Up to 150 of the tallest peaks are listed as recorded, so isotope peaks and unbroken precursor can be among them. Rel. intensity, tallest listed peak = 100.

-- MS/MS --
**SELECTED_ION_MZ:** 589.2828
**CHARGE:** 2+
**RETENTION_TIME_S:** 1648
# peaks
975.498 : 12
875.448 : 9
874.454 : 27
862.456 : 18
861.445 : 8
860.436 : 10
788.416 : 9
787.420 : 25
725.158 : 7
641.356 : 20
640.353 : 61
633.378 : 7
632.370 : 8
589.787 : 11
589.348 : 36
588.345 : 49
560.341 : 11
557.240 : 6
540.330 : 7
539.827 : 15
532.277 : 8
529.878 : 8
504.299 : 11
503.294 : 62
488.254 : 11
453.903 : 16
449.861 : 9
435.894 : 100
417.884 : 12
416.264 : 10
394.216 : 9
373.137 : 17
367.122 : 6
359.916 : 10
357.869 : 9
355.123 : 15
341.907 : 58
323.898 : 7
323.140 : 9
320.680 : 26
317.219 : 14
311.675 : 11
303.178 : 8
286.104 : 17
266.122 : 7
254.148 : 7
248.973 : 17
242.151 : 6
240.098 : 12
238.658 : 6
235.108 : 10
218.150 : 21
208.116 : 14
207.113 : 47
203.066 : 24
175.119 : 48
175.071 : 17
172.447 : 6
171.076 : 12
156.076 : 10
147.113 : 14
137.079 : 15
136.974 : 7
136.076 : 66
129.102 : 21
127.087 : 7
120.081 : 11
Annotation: 120.081 -> immonium F; 175.071 -> a2; 175.119 -> y1; 203.066 -> b2; 286.104 -> b3-H2O; 303.178 -> y2; 311.675 -> y5-H2O^2+; 320.680 -> y5^2+; 373.137 -> b4-H2O; 394.216 -> y6^2+; 416.264 -> y3; 488.254 -> y8^2+; 503.294 -> y4; 504.299 -> y4 isotope; 640.353 -> y5; 641.356 -> y5 isotope; 787.420 -> y6; 788.416 -> y6 isotope; 874.454 -> y7; 975.498 -> y8
Peptide: DSTSFHSLQR, secure
PTMs: none | Elemental formula: C49H76N16O18 | Calculated mass: 1176.5523 Da | Matched intensity: 36% | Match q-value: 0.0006 | Protein match: Alpha-actinin 4 (PTSG_03130, F2U4B5) | Position in protein: 922-931 | Order not fixed by the main ion series: D1-S2

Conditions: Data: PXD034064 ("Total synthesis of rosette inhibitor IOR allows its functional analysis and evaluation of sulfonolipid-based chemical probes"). Peptides were produced with trypsin as the protease.